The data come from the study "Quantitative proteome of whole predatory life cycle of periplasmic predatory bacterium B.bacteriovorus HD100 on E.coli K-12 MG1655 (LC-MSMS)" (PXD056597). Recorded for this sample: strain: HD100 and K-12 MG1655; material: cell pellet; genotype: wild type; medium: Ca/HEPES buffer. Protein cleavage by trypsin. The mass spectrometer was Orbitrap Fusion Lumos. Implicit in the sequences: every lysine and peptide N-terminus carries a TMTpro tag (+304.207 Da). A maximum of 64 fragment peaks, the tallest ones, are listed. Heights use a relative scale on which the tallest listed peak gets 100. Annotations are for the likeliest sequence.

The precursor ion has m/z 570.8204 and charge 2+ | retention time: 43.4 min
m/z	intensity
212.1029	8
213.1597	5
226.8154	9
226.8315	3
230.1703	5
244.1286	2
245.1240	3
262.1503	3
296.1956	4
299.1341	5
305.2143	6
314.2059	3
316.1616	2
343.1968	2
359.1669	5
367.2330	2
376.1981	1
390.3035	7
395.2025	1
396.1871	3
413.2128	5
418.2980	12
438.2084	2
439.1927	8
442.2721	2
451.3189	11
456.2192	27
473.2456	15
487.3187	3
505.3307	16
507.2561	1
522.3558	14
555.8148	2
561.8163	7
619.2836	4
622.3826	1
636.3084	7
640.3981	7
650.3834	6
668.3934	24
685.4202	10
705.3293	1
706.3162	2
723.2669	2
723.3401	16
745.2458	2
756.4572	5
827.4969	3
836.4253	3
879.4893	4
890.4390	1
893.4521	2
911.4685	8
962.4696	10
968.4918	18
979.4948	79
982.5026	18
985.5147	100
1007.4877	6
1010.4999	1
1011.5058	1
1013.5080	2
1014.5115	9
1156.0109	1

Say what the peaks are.
262.1503 [y(2) +SR] | 473.2456 [y(4) +PN] | 636.3084 [y(5) +Y] | 723.3401 [y(6) +S] | 418.2980 [b(1) +I] | 505.3307 [b(2) +S] | 668.3934 [b(3) +Y] | 879.4893 [b(5) +PN] | 245.1240 [y(2)-NH3] | 359.1669 [y(3)-NH3] | 456.2192 [y(4)-NH3] | 619.2836 [y(5)-NH3] | 705.3293 [y(6)-H2O] | 706.3162 [y(6)-NH3] | 487.3187 [b(2)-H2O] | 650.3834 [b(3)-H2O] | 390.3035 [a(1)] | 640.3981 [a(3)] | 561.8163 [precursor-H2O 2+] | 299.1341 [internal PNS] | 305.2143 [cleaved tag]

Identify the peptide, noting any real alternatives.
ISYPNSR
Probability: 99%

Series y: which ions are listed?
y2, y4, y5 and y6.